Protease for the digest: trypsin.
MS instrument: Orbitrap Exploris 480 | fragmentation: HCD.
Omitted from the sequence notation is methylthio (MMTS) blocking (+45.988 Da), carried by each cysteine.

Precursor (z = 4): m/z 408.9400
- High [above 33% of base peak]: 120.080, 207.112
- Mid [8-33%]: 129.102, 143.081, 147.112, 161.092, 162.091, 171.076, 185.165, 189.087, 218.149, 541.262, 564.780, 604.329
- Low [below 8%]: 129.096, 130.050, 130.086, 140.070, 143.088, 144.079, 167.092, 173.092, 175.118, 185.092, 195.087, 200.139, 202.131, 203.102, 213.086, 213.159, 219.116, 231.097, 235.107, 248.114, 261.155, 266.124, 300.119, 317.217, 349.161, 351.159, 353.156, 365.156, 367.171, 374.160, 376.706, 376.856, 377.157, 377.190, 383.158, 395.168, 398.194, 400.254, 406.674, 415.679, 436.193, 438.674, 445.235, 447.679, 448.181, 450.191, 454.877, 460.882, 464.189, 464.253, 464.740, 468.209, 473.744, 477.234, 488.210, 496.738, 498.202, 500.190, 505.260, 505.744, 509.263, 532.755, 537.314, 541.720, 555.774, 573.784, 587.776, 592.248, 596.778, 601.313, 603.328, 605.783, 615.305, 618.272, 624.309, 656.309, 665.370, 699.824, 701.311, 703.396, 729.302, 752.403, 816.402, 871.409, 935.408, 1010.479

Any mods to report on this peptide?
Yes, it carries oxidation on M12.

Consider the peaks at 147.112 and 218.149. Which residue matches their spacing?
The gap equals 71.037 and corresponds to alanine (A), which has a residue mass of 71.037.

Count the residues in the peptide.
Residue count: 15.

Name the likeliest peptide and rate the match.
1) SFSTEAGHSQHM[+15.9949]VAK - 99%

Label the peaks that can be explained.
- Imm-F, 120.080
- y1-H2O, 129.102
- y1-NH3, 130.086
- y1, 147.112
- internal ST-CO, 161.092
- internal GH-CO, 167.092
- internal ST-H2O, 171.076
- internal ST, 189.087
- internal GH, 195.087
- y2-H2O, 200.139
- internal TE-CO, 203.102
- a2, 207.112
- internal TE-H2O, 213.086
- y2, 218.149
- internal TE, 231.097
- b2, 235.107
- internal QH, 266.124
- y3, 317.217
- internal HSQ, 353.156
- internal EAGH, 395.168
- y4-CH4SO, 400.254
- y8-CH4SO²⁺, 445.235
- y4, 464.253
- y9-CH4SO²⁺, 473.744
- y8²⁺, 477.234
- y9-H2O²⁺, 496.738
- internal SQHM[+15.9949], 500.190
- y9²⁺, 505.744
- y10-CH4SO²⁺, 509.263
- y10-NH3²⁺, 532.755
- y5-CH4SO, 537.314
- y10²⁺, 541.262
- y11-CH4SO²⁺, 573.784
- y11-H2O²⁺, 596.778
- y5, 601.313
- y11²⁺, 605.783
- y12-CH4SO²⁺, 624.309
- y12²⁺, 656.309
- y6-CH4SO, 665.370
- y13²⁺, 699.824
- y7-CH4SO, 752.403
- y7, 816.402
- y9, 1010.479